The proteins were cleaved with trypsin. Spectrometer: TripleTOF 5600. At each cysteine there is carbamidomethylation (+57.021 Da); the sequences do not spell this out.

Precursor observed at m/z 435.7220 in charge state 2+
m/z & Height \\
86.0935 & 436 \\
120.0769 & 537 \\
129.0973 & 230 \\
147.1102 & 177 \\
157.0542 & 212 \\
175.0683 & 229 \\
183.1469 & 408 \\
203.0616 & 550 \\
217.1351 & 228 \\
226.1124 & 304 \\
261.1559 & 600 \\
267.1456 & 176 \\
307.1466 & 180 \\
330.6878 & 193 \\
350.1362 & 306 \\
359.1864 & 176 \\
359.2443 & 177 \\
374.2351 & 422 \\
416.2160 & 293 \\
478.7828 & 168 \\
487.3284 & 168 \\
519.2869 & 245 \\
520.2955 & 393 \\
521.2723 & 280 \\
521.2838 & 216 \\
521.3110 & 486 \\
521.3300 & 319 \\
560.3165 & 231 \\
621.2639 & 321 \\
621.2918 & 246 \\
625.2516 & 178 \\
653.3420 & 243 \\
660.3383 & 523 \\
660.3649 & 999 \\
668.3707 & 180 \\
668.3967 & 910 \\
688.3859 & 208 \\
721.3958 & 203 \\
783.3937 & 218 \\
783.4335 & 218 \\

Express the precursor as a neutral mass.
869.429 Da, from (m/z − 1.00728) × 2.

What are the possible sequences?
SDFFINK, probability 0.99

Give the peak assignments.
147.1102 y1 +K; 261.1559 y2 +N; 374.2351 y3 +I; 521.3110 y4 +F; 668.3707 y5 +F; 783.3937 y6 +D; 203.0616 b2 +SD; 350.1362 b3 +F; 175.0683 a2; 86.0935 imm. L/I; 120.0769 imm. F

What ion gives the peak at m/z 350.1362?
At m/z 350.1362: b3, corresponding to the first 3 residues (SDF), charge 1+.

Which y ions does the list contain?
y1, y2, y3, y4, y5 and y6.